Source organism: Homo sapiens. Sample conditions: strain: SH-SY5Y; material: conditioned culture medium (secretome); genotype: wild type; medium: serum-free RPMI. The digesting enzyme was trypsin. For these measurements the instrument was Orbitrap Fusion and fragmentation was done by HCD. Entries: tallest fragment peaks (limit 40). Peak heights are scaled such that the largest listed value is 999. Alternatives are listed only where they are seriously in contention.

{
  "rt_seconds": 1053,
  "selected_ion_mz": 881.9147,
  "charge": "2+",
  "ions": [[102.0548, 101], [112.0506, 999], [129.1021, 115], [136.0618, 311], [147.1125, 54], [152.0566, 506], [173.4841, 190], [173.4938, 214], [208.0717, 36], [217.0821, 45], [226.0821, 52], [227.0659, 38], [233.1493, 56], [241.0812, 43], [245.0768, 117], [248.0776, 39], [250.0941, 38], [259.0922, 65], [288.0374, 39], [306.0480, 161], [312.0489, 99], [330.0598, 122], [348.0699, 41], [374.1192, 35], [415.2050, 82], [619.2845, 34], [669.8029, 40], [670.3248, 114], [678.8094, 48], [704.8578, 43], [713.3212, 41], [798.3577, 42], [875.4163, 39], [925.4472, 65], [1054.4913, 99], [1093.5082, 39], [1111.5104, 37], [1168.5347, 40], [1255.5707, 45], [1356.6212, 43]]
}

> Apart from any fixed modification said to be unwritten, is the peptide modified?
No reportable modification.

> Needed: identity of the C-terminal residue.
It is leucine or isoleucine (L/I).

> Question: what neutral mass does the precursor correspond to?
1761.815 Da, which is the difference m/z − 1.00728 multiplied by 2.

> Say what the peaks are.
102.0548 Imm-E | 233.1493 y(2) | 415.2050 b(4) | 619.2845 b(14)-H2O^2+ | 669.8029 b(15)-H2O^2+ | 670.3248 b(7) | 678.8094 b(15)^2+ | 713.3212 b(16)-H2O^2+ | 925.4472 b(10) | 1054.4913 b(11) | 1093.5082 y(12) | 1111.5104 b(12) | 1168.5347 b(13) | 1255.5707 b(14) | 1356.6212 b(15)

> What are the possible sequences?
GNSRPGTPSAEGGSTSSTL
Assignment confidence: 99%
Could also be: n/a

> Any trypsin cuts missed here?
Zero.

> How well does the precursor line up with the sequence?
theoretical_mz=881.9137; error=+1.1 ppm.

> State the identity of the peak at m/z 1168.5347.
The identity of the m/z 1168.5347 peak is b(13): the first 13 residues (GNSRPGTPSAEGG), charge 1+.